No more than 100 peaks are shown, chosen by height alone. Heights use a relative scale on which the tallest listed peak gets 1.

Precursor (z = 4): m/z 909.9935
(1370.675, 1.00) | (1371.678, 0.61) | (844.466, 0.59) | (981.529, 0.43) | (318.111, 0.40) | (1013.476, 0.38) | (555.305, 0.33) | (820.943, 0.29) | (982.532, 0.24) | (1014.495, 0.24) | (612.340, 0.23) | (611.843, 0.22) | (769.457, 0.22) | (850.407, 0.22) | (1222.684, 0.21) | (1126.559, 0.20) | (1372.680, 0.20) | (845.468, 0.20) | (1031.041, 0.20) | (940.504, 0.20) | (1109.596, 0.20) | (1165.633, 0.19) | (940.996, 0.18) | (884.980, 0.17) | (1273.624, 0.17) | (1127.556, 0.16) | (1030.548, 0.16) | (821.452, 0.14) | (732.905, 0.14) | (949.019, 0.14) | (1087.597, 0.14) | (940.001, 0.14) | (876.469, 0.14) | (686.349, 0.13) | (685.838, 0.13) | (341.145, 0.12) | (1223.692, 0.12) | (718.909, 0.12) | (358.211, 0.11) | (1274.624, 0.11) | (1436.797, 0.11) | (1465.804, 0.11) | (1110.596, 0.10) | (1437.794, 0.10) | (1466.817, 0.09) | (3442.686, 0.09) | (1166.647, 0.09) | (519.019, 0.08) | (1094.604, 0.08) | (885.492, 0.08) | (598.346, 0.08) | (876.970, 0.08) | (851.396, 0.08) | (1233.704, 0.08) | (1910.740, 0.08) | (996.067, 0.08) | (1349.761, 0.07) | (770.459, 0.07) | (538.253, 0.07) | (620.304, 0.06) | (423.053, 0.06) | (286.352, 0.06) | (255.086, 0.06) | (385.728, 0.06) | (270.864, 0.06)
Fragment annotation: y7 = 844.466, y9 = 1094.604, y10 = 1165.633, y12 = 1349.761, y13 = 1436.797, y13(2+) = 718.909, y15(2+) = 820.943, y16(2+) = 884.980, y17(2+) = 949.019, y18(2+) = 1030.548, b7 = 769.457, b9 = 981.529, b10 = 1109.596, b10(2+) = 555.305, b11 = 1222.684, b11(2+) = 611.843, b13(2+) = 732.905, y16-NH3(2+) = 876.469, y17-H2O(2+) = 940.001, y17-NH3(2+) = 940.504, internal PDQ = 341.145, b11(2+) isotope = 612.340, b7 isotope = 770.459, y7 isotope = 845.468, y16-NH3(2+) isotope = 876.970, b9 isotope = 982.532, y18(2+) isotope = 1031.041, b10 isotope = 1110.596, y10 isotope = 1166.647, b11 isotope = 1223.692, y13 isotope = 1437.794
Proposed peptide: LASLRDLPDQLLELYQQGFSLAALHPFVQPTR
Estimated confidence: 90%
Elemental formula: C167H262N44O47; Theoretical neutral mass: 3635.9464 Da; Precursor mass error: -0.4 ppm; Matched intensity: 49%; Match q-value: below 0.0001; Source protein: Raftlin (Rftn1, Q6A0D4); Protein positions: 59-90; Species: Mus musculus; Precursor neutral mass: 3635.945 Da; Order not fixed by the main ion series: L1-L7, P8-D9, L12-E13, G18-F19, L21-A22, L24-H25, P26-R32

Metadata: Taxonomy: Mus musculus. Peptides were produced with trypsin as the protease. Spectra were recorded on Orbitrap Exploris 480 using HCD fragmentation.